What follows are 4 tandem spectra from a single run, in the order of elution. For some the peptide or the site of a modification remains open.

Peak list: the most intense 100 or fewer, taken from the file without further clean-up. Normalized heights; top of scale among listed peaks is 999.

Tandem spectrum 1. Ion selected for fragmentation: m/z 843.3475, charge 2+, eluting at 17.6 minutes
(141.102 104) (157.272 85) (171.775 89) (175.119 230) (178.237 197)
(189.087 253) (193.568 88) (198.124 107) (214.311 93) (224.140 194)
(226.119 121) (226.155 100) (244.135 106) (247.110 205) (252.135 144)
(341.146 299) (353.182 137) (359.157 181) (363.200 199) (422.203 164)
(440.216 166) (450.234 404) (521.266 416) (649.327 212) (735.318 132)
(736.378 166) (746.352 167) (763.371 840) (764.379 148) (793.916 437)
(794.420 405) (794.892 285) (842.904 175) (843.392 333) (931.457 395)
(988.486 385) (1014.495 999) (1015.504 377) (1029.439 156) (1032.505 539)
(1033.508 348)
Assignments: 175.119 = y1, 363.200 = y3, 450.234 = y4, 521.266 = y5, 649.327 = y6, 763.371 = y7, 1029.439 = y9, 189.087 = b2, 746.352 = y7-NH3, 931.457 = y9-H3PO4, 1032.505 = y10-H3PO4, 359.157 = b4-H3PO4, 764.379 = y7 isotope, 1033.508 = y10-H3PO4 isotope
Peptide call: TSTS[+79.9663]VTS[+79.9663]VNQASTSR (prob. 0.55); alternatively TST[+79.9663]SVTS[+79.9663]VNQASTSR (prob. 0.40)
The fragments leave the site open.
Source protein: Gamma-aminobutyric acid type B receptor subunit 2 (Gabbr2, Q80T41)
Residues: 772-786
Observed mass: 1684.680 Da

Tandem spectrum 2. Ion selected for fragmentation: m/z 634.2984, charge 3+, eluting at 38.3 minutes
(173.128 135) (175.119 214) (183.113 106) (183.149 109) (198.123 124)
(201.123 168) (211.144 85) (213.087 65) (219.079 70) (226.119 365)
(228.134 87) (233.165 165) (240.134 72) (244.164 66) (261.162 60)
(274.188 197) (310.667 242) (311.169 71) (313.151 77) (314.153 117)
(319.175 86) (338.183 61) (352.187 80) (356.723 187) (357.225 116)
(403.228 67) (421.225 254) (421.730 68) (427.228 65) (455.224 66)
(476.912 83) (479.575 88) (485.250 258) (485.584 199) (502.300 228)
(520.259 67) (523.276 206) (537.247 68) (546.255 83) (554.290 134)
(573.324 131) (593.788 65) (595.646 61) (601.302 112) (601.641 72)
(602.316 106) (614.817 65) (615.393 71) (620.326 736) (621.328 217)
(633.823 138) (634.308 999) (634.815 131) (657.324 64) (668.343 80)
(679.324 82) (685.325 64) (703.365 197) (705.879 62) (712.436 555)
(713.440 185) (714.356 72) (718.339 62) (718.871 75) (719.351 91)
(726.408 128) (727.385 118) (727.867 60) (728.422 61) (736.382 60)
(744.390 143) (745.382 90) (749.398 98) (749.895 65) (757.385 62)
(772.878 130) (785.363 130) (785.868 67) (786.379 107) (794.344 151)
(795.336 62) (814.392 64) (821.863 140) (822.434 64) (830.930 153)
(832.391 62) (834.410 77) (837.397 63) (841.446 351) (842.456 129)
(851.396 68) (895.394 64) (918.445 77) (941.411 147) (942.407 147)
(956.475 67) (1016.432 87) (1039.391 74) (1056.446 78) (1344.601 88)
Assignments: 175.119 = y1, 523.276 = y4, 620.326 = y5, 310.667 = y5++, 1016.432 = y8, 1344.601 = y12, 785.363 = y14++, 201.123 = b2, 786.379 = b8, 703.365 = y6-H3PO4, 352.187 = y6-H3PO4++, 918.445 = y8-H3PO4, 736.382 = y14-H3PO4++, 183.113 = b2-H2O, 314.153 = b3-H2O, 173.128 = a2, 313.151 = int PQS, 455.224 = int PQSAA, 554.290 = int PQSAAV, 311.169 = y5++ isotope, 621.328 = y5 isotope, 785.868 = y14++ isotope
Peptide call: LSMPQSAAVNTT[+79.9663]PPHNR (prob. 0.95)
Mass error: +3.7 ppm
Cleavages seen: 8 of 16
Source protein: Ral GTPase-activating protein subunit beta (Ralgapb, Q8BQZ4)
Residues: 368-384
Observed mass: 1899.873 Da

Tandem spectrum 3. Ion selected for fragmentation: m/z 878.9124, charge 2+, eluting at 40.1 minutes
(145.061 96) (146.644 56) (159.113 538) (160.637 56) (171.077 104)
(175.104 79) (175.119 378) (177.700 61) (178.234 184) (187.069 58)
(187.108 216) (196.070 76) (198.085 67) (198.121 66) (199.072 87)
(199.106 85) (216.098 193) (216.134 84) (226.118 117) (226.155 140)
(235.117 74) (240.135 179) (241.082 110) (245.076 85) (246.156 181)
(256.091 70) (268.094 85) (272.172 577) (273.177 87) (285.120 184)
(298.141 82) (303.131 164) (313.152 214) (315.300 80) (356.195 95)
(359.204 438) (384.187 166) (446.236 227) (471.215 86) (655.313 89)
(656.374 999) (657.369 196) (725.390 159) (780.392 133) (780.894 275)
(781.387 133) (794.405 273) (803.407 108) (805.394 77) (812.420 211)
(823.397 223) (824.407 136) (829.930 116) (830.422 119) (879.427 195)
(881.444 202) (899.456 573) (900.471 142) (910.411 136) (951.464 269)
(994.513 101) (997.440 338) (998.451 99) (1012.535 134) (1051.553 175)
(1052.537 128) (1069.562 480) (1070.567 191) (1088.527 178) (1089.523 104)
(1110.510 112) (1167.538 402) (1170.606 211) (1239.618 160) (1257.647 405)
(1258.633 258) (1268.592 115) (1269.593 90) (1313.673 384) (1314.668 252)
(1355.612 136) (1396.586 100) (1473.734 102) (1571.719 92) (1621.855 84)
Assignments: 175.119 = y1, 272.172 = y2, 359.204 = y3, 446.236 = y4, 656.374 = y6, 910.411 = y8, 997.440 = y9, 1110.510 = y10, 1167.538 = y11, 1268.592 = y12, 1355.612 = y13, 187.108 = b2, 725.390 = y7-H3PO4, 812.420 = y8-H3PO4, 899.456 = y9-H3PO4, 1012.535 = y10-H3PO4, 1069.562 = y11-H3PO4, 1170.606 = y12-H3PO4, 1257.647 = y13-H3PO4, 313.152 = b4-H2O, 384.187 = b5-H2O, 471.215 = b6-H2O, 159.113 = a2, 829.930 = parent-H3PO4++, 145.061 = int SG, 216.098 = int SGA, 303.131 = int SGAS, 273.177 = y2 isotope, 998.451 = y9 isotope, 1070.567 = y11-H3PO4 isotope, 1269.593 = y12 isotope
Peptide call: SVSGASTGLSSS[+79.9663]PLSSPR (prob. 0.95)
Mass error: +3.5 ppm
Cleavages seen: 12 of 17
Source protein: Serine/threonine-protein kinase BRSK1 (Brsk1, Q5RJI5)
Residues: 432-449
Observed mass: 1755.810 Da

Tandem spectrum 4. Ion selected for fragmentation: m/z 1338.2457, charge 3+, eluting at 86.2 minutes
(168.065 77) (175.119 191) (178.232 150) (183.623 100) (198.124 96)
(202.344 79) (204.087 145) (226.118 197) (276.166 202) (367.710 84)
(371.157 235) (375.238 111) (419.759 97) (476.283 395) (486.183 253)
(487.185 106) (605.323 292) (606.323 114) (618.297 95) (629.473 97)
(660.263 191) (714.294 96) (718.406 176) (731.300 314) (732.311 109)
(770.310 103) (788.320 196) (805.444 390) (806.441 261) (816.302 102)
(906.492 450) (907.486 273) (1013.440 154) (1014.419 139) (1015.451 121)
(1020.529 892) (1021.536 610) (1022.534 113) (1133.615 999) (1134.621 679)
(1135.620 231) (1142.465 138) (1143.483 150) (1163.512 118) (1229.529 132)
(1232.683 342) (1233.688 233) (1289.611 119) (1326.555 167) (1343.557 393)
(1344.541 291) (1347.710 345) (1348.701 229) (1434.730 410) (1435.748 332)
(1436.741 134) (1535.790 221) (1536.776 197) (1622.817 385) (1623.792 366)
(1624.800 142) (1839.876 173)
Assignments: 175.119 = y1, 276.166 = y2, 375.238 = y3, 476.283 = y4, 605.323 = y5, 718.406 = y6, 805.444 = y7, 906.492 = y8, 1020.529 = y9, 1133.615 = y10, 1232.683 = y11, 1347.710 = y12, 1434.730 = y13, 1535.790 = y14, 1622.817 = y15, 198.124 = b2-H3PO4, 660.263 = b6-H3PO4, 731.300 = b7-H3PO4, 788.320 = b8-H3PO4, 1013.440 = b10-H3PO4, 1142.465 = b11-H3PO4, 1343.557 = b13-H3PO4, 226.118 = int PQ, 371.157 = int PSAD, 486.183 = int PSADD, 487.185 = int PSADD isotope, 606.323 = y5 isotope, 806.441 = y7 isotope, 1021.536 = y9 isotope, 1022.534 = y9 2nd isotope, 1134.621 = y10 isotope, 1135.620 = y10 2nd isotope, 1233.688 = y11 isotope
Peptide call: KS[+79.9663]MSEDAGPQESNPSADDFTSESTSDVLNTSLETVTR (prob. 0.60); alternatively KSMS[+79.9663]EDAGPQESNPSADDFTSESTSDVLNTSLETVTR (prob. 0.35)
The fragments leave the site open.
Source protein: Late secretory pathway protein AVL9 homolog (Avl9, Q80U56)
Residues: 243-279
Observed mass: 4011.715 Da

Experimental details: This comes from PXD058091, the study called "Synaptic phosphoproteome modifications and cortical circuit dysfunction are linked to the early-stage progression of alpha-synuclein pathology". Biological source: Mus musculus. Sample details: strain: C57; material: sensorimotor cortex homogenate; treatment: monomeric alpha-synuclein (control); time: 3 months post-injection; extract: phosphopeptide enrichment (PolyMAC). The protease here was trypsin. Precursors were fragmented using HCD; instrument: Orbitrap Fusion Lumos.